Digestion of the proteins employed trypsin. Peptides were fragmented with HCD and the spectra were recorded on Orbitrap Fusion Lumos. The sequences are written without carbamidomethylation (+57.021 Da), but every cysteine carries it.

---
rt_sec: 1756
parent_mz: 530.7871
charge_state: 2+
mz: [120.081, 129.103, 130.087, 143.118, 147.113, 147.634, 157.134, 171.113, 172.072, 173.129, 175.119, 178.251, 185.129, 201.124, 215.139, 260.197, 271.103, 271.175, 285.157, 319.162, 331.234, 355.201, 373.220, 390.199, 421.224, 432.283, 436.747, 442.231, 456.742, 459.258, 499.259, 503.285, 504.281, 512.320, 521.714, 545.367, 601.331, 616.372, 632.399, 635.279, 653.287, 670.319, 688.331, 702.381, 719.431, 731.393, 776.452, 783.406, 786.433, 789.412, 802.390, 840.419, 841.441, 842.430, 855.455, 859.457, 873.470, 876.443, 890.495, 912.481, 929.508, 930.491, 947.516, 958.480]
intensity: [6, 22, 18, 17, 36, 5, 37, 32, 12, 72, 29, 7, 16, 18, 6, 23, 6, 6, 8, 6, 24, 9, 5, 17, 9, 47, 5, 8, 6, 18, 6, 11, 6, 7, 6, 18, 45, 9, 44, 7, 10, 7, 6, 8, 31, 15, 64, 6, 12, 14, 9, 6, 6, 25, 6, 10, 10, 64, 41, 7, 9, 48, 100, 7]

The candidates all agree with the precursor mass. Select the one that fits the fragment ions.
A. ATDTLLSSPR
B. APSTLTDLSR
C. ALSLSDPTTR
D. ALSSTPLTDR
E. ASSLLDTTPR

Choose D, ALSSTPLTDR. How many b and y ions match? 2 for A, 1 for B, 4 for C, 7 for D and 4 for E.

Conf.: 0.98
Fragment ions:
a2: 157.134
y1: 175.119
b2: 185.129
b5-H2O: 442.231
y4: 504.281
y5: 601.331
y6: 702.381
y7: 789.412
y8: 876.443